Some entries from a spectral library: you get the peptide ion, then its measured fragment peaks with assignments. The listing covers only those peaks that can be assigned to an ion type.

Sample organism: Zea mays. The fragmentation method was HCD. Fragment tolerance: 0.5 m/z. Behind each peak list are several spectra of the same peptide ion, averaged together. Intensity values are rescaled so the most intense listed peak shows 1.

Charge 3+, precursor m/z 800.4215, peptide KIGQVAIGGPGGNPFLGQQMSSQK
893.5 (1.00) y8
299.2 (0.74) b3
1006.6 (0.62) y9
626.0 (0.49) y11++
1149.7 (0.46) b13
894.5 (0.46) y8 M+1
1250.7 (0.45) y11
710.5 (0.35) b7
1251.7 (0.32) y11 M+1
836.5 (0.32) y7
449.3 (0.31) y4
1007.5 (0.29) y9 M+1
1150.7 (0.27) b13 M+1
708.4 (0.26) y6
824.6 (0.25) b9
580.4 (0.24) y5
794.8 (0.22) prec-H2O+++
577.4 (0.19) y10++
526.4 (0.18) b5
Probability correct: 98%

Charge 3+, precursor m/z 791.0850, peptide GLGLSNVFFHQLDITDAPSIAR
614.5 (1.00) y6
143.1 (0.65) a2
1016.3 (0.64) y18++
830.6 (0.63) y8
543.4 (0.59) y5
228.2 (0.47) b3
1058.6 (0.43) y10
729.5 (0.42) y7
1101.3 (0.40) y20++
943.6 (0.35) y9
1171.7 (0.33) y11
171.1 (0.30) b2
866.3 (0.30) y15++
615.5 (0.27) y6 M+1
831.5 (0.26) y8 M+1
719.1 (0.26) y13++
313.3 (0.25) a4
1299.8 (0.24) y12
1436.8 (0.20) y13
1059.7 (0.20) y10 M+1
1172.7 (0.19) y11 M+1
972.8 (0.18) y17++
544.4 (0.18) y5 M+1
1300.8 (0.16) y12 M+1
788.5 (0.16) b8
944.6 (0.14) y9 M+1
730.6 (0.14) y7 M+1
641.4 (0.14) b7
341.3 (0.13) b4
624.4 (0.12) b7-NH3
1437.8 (0.12) y13 M+1
175.1 (0.12) y1
526.4 (0.11) y5-NH3
915.7 (0.10) y16++
1072.8 (0.09) y19++ or b10
1282.8 (0.09) y12-NH3
Probability correct: 99%

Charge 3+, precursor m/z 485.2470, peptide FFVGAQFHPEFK
267.2 (1.00) a2
520.3 (0.97) y4
120.2 (0.95) Imm-F
294.2 (0.43) y2
129.1 (0.35) y1-H2O
521.3 (0.29) y4 M+1
531.0 (0.28) y9++
804.4 (0.25) y6
1060.5 (0.25) y9
147.1 (0.24) y1
657.4 (0.17) y5
1061.6 (0.17) y9 M+1
502.4 (0.13) y8++
466.9 (0.12) y7++
805.4 (0.12) y6 M+1
932.5 (0.11) y7
580.6 (0.10) y10++ or b10++
423.2 (0.09) y3
914.5 (0.08) y7-H2O
276.1 (0.08) y2-H2O
Probability correct: 99%

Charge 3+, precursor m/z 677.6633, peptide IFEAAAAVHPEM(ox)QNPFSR
233.2 (1.00) a2
1121.6 (0.84) y9
886.1 (0.54) y16++
261.2 (0.44) b2
821.7 (0.42) y15++
1122.6 (0.36) y9 M+1
630.0 (0.28) y10++
786.1 (0.28) y14++
1258.6 (0.25) y10
750.6 (0.23) y13++
959.7 (0.21) y17++
754.5 (0.17) b14-H2O++
561.4 (0.17) y9++
506.3 (0.16) y4
715.1 (0.14) y12++
1259.6 (0.12) y10 M+1
390.3 (0.12) b3
175.2 (0.11) y1
262.2 (0.09) y2
Probability correct: 99%

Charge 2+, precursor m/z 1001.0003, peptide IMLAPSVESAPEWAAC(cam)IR
1572.8 (1.00) y14
1573.8 (0.59) y14 M+1
245.2 (0.55) b2
1160.6 (0.49) y10
1289.7 (0.47) y11
358.3 (0.36) b3
217.1 (0.35) a2
1073.6 (0.27) y9
1475.8 (0.18) y13
1290.8 (0.17) y11 M+1
776.5 (0.16) y6
786.9 (0.15) y14++
1161.6 (0.15) y10 M+1
175.2 (0.15) y1
1388.8 (0.13) y12
519.3 (0.12) y4
1644.0 (0.11) y15
429.4 (0.11) b4
590.4 (0.10) y5
1074.7 (0.09) y9 M+1
401.3 (0.08) a4
1389.8 (0.08) y12 M+1
359.3 (0.07) b3 M+1
159.1 (0.07) Imm-W
1271.7 (0.07) y11-H2O
526.3 (0.07) b5
227.2 (0.06) b2-H2O
1554.7 (0.06) y14-H2O
1476.8 (0.06) y13 M+1
905.7 (0.06) y7
Probability correct: 99%